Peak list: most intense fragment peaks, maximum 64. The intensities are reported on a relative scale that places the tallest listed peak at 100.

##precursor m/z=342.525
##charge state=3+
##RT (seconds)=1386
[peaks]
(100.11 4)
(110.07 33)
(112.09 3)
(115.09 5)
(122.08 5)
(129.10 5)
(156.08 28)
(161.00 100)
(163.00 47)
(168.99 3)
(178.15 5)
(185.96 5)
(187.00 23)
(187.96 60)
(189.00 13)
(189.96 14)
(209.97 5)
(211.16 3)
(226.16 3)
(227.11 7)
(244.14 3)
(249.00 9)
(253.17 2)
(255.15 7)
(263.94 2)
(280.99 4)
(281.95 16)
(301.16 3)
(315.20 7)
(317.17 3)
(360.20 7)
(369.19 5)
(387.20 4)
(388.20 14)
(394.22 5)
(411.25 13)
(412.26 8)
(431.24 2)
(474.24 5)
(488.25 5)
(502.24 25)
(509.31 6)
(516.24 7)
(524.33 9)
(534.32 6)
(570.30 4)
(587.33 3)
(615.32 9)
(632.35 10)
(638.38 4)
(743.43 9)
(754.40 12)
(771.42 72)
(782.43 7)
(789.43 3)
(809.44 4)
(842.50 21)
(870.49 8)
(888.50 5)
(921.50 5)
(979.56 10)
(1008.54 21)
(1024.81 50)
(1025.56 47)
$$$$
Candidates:
  SRGSNLRVH (high, 99%)
Modified residues: none; Formula: C41H72N18O13; Monoisotopic mass: 1024.5526 Da; Share of listed intensity explained: 42%; Bond coverage: 7 of 8; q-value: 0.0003; Protein match: Large ribosomal subunit protein uL22 (RPL17, P18621); Position in protein: 17-25; Species: Homo sapiens; Observed mass: 1024.553 Da; Stretches of unproven order: S1-R2
Ions assigned: b7 at 771.42; precursor at 1025.56; imm(H) at 110.07; y1 at 156.08; b5 at 502.24; a8 at 842.50; b4 at 388.20; y3 at 411.25; b7-NH3 at 754.40; a7 at 743.43; b6 at 615.32; y4 at 524.33; b8 at 870.49; b2-NH3 at 227.11; y7 at 782.43; a4 at 360.20; y2 at 255.15; y3-NH3 at 394.22; a5 at 474.24; y8-NH3 at 921.50; y5 at 638.38; b2 at 244.14; imm(R-NH3) at 112.09; b3 at 301.16; a6 at 587.33

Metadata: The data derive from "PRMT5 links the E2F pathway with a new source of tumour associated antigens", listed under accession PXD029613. Material from Homo sapiens was analysed. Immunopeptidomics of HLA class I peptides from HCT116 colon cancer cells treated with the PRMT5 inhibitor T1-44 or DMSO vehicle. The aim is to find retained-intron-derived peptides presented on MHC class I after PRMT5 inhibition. The sample: strain: HCT116; material: colon cancer cells. Digestion: none; peptides measured without protease treatment. Measurements were performed with Orbitrap Fusion Lumos as the instrument.